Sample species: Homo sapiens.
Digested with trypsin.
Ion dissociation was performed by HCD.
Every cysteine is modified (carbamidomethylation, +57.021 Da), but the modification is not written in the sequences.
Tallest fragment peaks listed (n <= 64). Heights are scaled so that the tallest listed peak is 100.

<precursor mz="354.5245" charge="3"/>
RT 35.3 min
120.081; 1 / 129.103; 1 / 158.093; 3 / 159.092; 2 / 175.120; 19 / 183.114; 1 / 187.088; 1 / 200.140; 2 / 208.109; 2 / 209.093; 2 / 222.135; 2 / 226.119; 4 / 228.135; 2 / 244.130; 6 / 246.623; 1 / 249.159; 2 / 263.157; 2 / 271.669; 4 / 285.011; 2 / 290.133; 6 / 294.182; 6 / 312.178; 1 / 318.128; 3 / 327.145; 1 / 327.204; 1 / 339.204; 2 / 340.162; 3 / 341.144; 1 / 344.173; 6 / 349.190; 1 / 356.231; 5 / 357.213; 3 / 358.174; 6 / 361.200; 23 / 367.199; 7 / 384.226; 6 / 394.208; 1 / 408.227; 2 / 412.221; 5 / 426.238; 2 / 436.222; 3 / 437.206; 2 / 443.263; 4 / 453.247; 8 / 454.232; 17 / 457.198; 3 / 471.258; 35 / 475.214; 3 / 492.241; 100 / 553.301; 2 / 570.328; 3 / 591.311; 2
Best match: DKNLVMWR
Match confidence: 99%
Modified residues: none; Elemental formula: C47H76N14O12S; Precursor mass error: +2.7 ppm; Intensity explained: 80%; Cleavages seen: 6 of 7; Protein: ER membrane protein complex subunit 9 (EMC9, Q9Y3B6); Location: 144-151; Measured neutral mass: 1060.552 Da; Residues the ladder does not order: D1-K2
Ion assignments: 175.12 (y1), 361.20 (y2), 492.24 (y3), 246.62 (y3++), 591.31 (y4), 244.13 (b2), 358.17 (b3), 471.26 (b4), 570.33 (b5), 158.09 (y1-NH3), 344.17 (y2-NH3), 475.21 (y3-NH3), 226.12 (b2-H2O), 340.16 (b3-H2O), 341.14 (b3-NH3), 453.25 (b4-H2O), 454.23 (b4-NH3), 553.30 (b5-NH3), 443.26 (a4), 200.14 (internal NL-CO), 228.14 (internal NL), 290.13 (internal MW-CO), 318.13 (internal MW), 327.20 (internal NLV), 356.23 (internal KNL), 159.09 (immonium W)